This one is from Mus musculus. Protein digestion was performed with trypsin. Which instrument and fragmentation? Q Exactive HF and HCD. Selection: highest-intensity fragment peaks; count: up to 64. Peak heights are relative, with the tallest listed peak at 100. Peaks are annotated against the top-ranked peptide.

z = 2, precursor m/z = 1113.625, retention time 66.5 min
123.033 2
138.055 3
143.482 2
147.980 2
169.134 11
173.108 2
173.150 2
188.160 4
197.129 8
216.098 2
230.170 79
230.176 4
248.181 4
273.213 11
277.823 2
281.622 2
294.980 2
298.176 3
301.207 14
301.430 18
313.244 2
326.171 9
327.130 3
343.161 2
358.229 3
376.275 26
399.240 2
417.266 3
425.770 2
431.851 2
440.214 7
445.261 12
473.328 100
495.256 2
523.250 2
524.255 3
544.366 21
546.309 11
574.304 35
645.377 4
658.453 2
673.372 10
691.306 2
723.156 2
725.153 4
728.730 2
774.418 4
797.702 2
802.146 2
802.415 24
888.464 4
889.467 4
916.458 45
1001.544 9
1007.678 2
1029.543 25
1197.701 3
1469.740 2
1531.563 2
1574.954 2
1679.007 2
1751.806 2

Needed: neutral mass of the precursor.
2225.235 Da, i.e. (m/z − 1.00728) × 2.

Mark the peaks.
- 169.134: internal PV-CO
- 197.129: internal PV
- 216.098: internal NT
- 230.170: intact tag
- 273.213: a1
- 301.207: b1
- 326.171: internal PVE
- 343.161: internal VEN
- 358.229: b2
- 376.275: y1
- 417.266: a3
- 440.214: internal PVEN
- 445.261: b3
- 473.328: y2
- 544.366: y3
- 546.309: a4
- 574.304: b4
- 645.377: a5
- 673.372: b5
- 774.418: a6
- 802.415: b6
- 888.464: a7
- 889.467: a7 iso1
- 916.458: b7
- 1001.544: a8
- 1029.543: b8
- 1197.701: y9

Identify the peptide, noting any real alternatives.
[+229.1629]-AGSEVENLPVENTLAPK[+229.1629] (firm)

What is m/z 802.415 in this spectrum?
The ion b6 accounts for m/z 802.415: the first 6 residues (AGSEVE), charge 1+.

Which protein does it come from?
Trimethylguanosine synthase (Tgs1, Q923W1), residues 173 to 189.